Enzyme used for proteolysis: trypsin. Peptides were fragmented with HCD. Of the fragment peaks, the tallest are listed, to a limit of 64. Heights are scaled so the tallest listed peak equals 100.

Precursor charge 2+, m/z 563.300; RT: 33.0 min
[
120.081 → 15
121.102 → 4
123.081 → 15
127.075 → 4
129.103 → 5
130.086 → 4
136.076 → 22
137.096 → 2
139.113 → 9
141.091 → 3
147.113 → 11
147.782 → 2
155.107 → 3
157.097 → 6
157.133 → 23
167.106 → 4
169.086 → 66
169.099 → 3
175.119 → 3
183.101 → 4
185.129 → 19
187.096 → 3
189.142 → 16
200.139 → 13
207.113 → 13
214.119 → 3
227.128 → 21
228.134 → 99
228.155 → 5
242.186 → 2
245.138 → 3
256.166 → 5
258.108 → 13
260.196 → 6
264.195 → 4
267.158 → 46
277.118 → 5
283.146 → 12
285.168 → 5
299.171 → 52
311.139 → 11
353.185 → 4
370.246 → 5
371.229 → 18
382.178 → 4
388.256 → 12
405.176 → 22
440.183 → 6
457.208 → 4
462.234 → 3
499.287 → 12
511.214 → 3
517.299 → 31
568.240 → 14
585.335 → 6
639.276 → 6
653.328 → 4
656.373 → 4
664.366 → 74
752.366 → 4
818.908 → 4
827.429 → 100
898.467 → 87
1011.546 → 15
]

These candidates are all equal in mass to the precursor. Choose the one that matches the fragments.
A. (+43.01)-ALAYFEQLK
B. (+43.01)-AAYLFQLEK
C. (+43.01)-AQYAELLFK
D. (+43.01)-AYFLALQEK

The peptide is (+43.01)-ALAYFEQLK (A). Counting the matched b and y ions gives 11 for A, 5 for B, 2 for C and 3 for D.

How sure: 0.99
Interpreted peaks:
120.081  imm(F)
129.103  y1-18
130.086  y1-17
136.076  imm(Y)
147.113  y1
157.133  LA-28 internal
185.129  LA internal
200.139  a2
228.134  b2
242.186  y2-18
258.108  EQ internal
260.196  y2
277.118  FE internal
283.146  YF-28 internal
299.171  b3
311.139  YF internal
370.246  y3-18
371.229  y3-17
382.178  AYF internal
388.256  y3
405.176  FEQ internal
440.183  YFE internal
462.234  b4
499.287  y4-18
517.299  y4
568.240  YFEQ internal
664.366  y5
827.429  y6
898.467  y7
1011.546  y8